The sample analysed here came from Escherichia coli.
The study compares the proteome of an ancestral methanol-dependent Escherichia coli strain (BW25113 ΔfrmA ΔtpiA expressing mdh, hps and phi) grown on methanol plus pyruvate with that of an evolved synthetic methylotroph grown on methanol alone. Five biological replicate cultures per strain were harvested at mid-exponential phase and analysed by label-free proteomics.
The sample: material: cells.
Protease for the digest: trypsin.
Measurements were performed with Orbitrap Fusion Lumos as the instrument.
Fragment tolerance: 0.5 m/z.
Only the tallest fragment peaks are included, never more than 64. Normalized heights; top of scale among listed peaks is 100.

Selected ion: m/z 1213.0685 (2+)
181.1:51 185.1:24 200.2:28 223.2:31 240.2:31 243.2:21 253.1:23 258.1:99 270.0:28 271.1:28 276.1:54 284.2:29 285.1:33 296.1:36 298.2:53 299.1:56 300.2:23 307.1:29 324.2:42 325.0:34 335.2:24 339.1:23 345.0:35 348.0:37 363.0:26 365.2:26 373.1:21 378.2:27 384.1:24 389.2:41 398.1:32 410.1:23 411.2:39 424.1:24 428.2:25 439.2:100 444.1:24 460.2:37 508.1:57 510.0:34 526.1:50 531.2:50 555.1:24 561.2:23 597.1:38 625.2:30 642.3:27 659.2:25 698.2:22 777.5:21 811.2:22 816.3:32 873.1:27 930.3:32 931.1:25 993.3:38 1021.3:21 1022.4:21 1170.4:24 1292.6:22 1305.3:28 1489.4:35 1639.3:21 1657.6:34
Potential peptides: {"YC(cam)DSVVC(cam)HINGYQGIQAALEK": 0.99}
Chemical formula: C104H161N29O34S2 | Calculated mass: 2424.1202 Da | Explained intensity: 39% | Bond coverage: 11 of 20 | Residues the ladder does not order: Y1-C2, V6-H8, I9-G11, Y12-I15, E20-K21
What each peak is: 439.2 [b3], 258.1 [y2-H2O], 508.1 [b4-H2O], 276.1 [y2], 531.2 [y5], 526.1 [b4], 324.2 [b2], 389.2 [y3], 411.2 [a3], 597.1 [a5], 993.3 [a8], 460.2 [y4], 296.1 [a2], 625.2 [b5], 1305.3 [b11], 642.3 [y6-NH3], 659.2 [y6], 561.2 [y10²⁺], 1021.3 [b8]